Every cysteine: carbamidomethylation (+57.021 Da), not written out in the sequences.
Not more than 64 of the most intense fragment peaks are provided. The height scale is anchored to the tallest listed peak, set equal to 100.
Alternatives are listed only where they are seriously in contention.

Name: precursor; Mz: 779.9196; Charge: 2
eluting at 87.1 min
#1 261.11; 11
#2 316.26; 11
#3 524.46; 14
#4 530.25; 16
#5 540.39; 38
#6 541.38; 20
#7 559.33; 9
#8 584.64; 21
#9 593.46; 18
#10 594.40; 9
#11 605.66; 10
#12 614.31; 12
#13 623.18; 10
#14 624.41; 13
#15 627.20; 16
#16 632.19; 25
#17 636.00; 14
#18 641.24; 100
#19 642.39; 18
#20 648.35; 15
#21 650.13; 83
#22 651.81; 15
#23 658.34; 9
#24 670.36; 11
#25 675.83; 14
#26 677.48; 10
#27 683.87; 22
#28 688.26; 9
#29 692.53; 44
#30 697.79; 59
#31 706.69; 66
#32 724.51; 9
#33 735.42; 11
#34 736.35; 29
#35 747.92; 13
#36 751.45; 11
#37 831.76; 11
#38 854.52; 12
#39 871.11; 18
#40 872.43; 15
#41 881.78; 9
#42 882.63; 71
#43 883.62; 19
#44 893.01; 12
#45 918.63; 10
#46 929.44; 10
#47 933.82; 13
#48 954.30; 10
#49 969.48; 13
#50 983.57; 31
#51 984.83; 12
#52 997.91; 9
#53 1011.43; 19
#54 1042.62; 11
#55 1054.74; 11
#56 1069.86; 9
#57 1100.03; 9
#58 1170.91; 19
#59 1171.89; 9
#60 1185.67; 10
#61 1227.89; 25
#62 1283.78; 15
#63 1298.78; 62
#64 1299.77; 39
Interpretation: KQLGLTQITDEAIE (0.99)
Molecular formula: C67H115N17O25 | Monoisotopic mass: 1557.8250 Da | Precursor mass error: -0.2 ppm | Cleavages seen: 7 of 13 | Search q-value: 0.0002 | Protein: Adenylosuccinate lyase (ade8, O60105) | Location: 45-58 | Protein's organism: Schizosaccharomyces pombe | Order not fixed by the main ion series: K1-L5, Q7-I8, D10-E11
Annotation: 261.11 -> y2; 540.39 -> b5; 624.41 -> b6-NH3; 641.24 -> b6; 642.39 -> b6 isotope; 650.13 -> b12 2+; 677.48 -> y6; 706.69 -> b13 2+; 751.45 -> b7-H2O; 882.63 -> b8; 883.62 -> b8 isotope; 918.63 -> y8; 983.57 -> b9; 1227.89 -> b11; 1298.78 -> b12; 1299.77 -> b12 isotope

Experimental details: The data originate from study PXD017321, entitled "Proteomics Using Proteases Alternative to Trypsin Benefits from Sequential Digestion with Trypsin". The specimen is from Schizosaccharomyces pombe OY26. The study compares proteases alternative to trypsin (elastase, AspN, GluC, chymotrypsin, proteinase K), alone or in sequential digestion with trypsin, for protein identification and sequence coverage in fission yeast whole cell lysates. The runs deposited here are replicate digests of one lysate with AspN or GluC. Sample conditions: strain: oy26; material: whole cell lysate; extract: in-gel digest with GluC. Proteolytic enzyme: Glu-C. Mass spectrometer LTQ Orbitrap Elite, fragmentation CID. The fragment scans are low resolution (about ±0.5 m/z).